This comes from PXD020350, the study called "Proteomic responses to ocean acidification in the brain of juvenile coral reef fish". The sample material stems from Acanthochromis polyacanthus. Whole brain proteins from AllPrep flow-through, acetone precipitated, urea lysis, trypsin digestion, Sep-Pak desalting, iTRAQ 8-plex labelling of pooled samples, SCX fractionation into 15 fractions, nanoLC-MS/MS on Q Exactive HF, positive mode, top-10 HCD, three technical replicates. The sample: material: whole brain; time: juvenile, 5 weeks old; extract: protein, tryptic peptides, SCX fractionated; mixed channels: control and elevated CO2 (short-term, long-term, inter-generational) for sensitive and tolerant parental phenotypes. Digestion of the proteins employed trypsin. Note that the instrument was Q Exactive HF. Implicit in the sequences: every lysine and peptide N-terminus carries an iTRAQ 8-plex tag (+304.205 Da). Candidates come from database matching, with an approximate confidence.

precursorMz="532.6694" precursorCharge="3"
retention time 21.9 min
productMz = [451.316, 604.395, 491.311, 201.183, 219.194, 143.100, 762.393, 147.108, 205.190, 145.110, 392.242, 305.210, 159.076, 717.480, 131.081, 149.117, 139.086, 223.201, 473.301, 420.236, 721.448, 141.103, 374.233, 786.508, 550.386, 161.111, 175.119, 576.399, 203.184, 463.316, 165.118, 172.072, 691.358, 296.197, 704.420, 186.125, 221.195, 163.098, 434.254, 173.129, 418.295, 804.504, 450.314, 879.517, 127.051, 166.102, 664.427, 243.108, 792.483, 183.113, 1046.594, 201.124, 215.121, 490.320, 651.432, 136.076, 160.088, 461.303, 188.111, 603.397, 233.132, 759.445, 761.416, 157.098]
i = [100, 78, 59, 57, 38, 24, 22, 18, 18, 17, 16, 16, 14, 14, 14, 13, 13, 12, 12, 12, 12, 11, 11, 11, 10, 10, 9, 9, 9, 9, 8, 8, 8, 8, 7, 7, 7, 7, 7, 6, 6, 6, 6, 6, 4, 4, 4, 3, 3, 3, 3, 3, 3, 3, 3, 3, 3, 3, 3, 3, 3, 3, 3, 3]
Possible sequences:
  SVLISAGNVK (confidence 0.99)
Modifications: only the fixed ones
Calculated monoisotopic mass: 1594.9868 Da
Share of listed intensity explained: 51%
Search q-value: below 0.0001
Protein: Cytoplasmic dynein 1 heavy chain 1 (A0A3Q1GM75)
Species: Acanthochromis polyacanthus
Neutral mass: 1594.986 Da
Fragment assignments: 451.316 y1, 604.395 b3, 491.311 b2, 392.242 b1, 305.210 whole tag, 159.076 int(SA), 717.480 b4, 131.081 int(SA-CO), 473.301 b2-H2O, 721.448 y4, 786.508 b5-H2O, 550.386 y2, 576.399 a3, 463.316 a2, 172.072 int(GN), 704.420 y4-NH3, 173.129 int(IS-CO), 804.504 b5, 879.517 y6, 664.427 y3, 243.108 int(AGN), 792.483 y5, 183.113 int(IS-H2O), 201.124 int(IS)